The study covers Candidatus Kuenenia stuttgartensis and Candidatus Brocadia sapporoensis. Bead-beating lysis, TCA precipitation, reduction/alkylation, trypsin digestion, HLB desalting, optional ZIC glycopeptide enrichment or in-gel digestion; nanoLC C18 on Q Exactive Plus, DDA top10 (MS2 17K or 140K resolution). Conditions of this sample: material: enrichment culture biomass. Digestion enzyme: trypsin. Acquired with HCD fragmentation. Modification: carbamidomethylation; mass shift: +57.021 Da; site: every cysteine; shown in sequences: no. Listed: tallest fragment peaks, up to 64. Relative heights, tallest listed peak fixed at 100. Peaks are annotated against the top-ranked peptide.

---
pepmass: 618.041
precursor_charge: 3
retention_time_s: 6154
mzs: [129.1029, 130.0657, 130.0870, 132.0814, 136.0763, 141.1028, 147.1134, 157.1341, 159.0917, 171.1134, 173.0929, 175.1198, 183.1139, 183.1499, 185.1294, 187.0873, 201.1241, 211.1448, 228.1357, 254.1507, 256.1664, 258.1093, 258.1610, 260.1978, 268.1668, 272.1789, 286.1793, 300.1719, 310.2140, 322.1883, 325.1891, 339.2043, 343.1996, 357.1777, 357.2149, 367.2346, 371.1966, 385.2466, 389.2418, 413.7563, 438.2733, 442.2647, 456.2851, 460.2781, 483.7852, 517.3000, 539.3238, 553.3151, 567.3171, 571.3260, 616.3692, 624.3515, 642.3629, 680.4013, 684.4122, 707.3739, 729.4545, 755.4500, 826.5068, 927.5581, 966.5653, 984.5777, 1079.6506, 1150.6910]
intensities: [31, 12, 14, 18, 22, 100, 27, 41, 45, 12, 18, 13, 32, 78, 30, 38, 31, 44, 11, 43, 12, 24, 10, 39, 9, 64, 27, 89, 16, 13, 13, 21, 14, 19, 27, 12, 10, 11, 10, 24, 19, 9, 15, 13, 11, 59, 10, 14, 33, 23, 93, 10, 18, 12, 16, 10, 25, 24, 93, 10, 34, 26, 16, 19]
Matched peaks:
y1+	147.1134
y2+	260.1978
y3+	389.2418
y4+	460.2781
y5+	517.3000
y6+	616.3692
y7+	729.4545
y8+	826.5068
y8++	413.7563
y9+	927.5581
y10+	984.5777
b2+	300.1719
b5+	571.3260
b6+	684.4122
b7+	755.4500
y1-H2O+	129.1029
y1-NH3+	130.0870
y4-H2O+	442.2647
y10-H2O+	966.5653
y10-H2O++	483.7852
y11-H2O+	1079.6506
y12-H2O+	1150.6910
b5-H2O+	553.3151
a2+	272.1789
internal AI-CO	157.1341
internal IG	171.1134
internal TA	173.0929
internal VT-H2O	183.1139
internal PI-CO	183.1499
internal AI	185.1294
internal VT	201.1241
internal PI	211.1448
internal VGA	228.1357
internal AIA	256.1664
internal GAE	258.1093
internal TAI-H2O	268.1668
internal TAI	286.1793
internal PIV	310.2140
internal AIGT	343.1996
internal VGAE	357.1777
internal TAIA	357.2149
internal PIVG	367.2346
internal GAEI	371.1966
internal VTAI	385.2466
internal PIVGA	438.2733
internal PIVGAE	567.3171
immonium W	159.0917
Proposed peptide: LWVTAIAIGTPIVGAEIK (0.99)
Mods: none; Chemical formula: C88H146N20O23; Calculated monoisotopic mass: 1851.0870 Da; Explained intensity: 78%; Cleavages seen: 14 of 17; Residues the ladder does not order: L1-W2, V3-A5